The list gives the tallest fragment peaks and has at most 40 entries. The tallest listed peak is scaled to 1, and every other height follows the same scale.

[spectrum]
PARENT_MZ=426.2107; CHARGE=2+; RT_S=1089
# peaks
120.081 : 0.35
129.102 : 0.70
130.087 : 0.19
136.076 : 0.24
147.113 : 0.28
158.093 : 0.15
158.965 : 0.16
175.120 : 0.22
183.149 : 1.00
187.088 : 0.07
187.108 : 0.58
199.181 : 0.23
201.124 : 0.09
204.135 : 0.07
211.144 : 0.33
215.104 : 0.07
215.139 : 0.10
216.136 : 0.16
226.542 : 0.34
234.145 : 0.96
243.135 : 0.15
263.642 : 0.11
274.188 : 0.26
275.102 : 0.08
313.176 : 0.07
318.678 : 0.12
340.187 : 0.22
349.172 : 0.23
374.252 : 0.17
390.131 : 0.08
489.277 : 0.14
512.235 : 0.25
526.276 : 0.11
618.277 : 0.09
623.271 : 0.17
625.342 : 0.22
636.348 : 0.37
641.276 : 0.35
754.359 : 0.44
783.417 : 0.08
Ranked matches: {"PLEYDSK": "99%"}
Calculated mass: 850.4072 Da | Mass error: -0.5 ppm | Explained intensity: 59% | Backbone bonds with an ion: 6 of 6 | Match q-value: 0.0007 | Protein match: NADP-dependent oxidoreductase domain-containing protein (FOMPIDRAFT_1022371, S8FQ17) | Position in protein: 2-8 | Measured neutral mass: 850.407 Da | Residues whose order the peaks leave open: none
Ion assignments:
147.11 y1
234.15 y2
349.17 y3
512.24 y4
641.28 y5
754.36 y6
211.14 b2
340.19 b3
618.28 b5
129.10 y1-H2O
130.09 y1-NH3
216.14 y2-H2O
623.27 y5-H2O
183.15 a2
215.14 int LE-CO
243.14 int LE
136.08 immonium Y

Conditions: Biological source: Fomitopsis pinicola. The proteins had been digested by trypsin. Run on Orbitrap Exploris 480.